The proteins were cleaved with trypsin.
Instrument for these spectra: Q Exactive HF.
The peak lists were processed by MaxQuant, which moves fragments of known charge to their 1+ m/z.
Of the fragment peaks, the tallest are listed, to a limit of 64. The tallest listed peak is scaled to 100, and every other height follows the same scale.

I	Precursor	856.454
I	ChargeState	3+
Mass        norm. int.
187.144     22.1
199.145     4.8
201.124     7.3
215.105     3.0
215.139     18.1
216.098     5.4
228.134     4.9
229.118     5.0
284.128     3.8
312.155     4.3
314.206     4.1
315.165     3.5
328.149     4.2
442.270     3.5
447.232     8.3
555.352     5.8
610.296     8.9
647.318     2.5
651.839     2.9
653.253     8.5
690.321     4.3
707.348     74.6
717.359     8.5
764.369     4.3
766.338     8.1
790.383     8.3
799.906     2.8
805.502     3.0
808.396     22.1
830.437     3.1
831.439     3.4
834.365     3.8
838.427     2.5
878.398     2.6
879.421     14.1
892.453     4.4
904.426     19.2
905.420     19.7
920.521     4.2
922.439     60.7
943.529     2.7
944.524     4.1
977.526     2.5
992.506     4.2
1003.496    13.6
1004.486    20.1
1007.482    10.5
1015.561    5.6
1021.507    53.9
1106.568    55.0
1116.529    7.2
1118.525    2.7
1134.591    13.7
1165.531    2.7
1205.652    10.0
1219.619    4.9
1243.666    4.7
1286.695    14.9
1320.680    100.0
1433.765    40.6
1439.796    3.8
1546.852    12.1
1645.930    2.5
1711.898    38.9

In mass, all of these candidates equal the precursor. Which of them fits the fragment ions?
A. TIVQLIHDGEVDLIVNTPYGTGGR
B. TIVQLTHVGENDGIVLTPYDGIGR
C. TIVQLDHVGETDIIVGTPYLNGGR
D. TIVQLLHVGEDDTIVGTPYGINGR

A fits best. How many b and y ions does each candidate match? 18 for A, 6 for B, 5 for C and 7 for D.

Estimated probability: 99%
Peak annotations: 447.23 -> y5, 610.30 -> y6 +Y, 707.35 -> y7 +P, 808.40 -> y8 +T, 922.44 -> y9 +N, 1021.51 -> y10 +V, 1134.59 -> y11 +I, 215.14 -> b2 +TI, 314.21 -> b3 +V, 442.27 -> b4 +Q, 555.35 -> b5 +L, 805.50 -> b7 +IH, 920.52 -> b8 +D, 1205.65 -> b11 +GEV, 1320.68 -> b12 +D, 1433.77 -> b13 +L, 1546.85 -> b14 +I, 1645.93 -> b15 +V, 690.32 -> y7-NH3, 790.38 -> y8-H2O, 904.43 -> y9-H2O, 905.42 -> y9-NH3, 1003.50 -> y10-H2O, 1004.49 -> y10-NH3, 651.84 -> b12-H2O²⁺, 187.14 -> a2, 201.12 -> int. EV-CO, 215.11 -> int. VD, 216.10 -> int. NT, 228.13 -> int. VQ, 229.12 -> int. EV, 315.17 -> int. VNT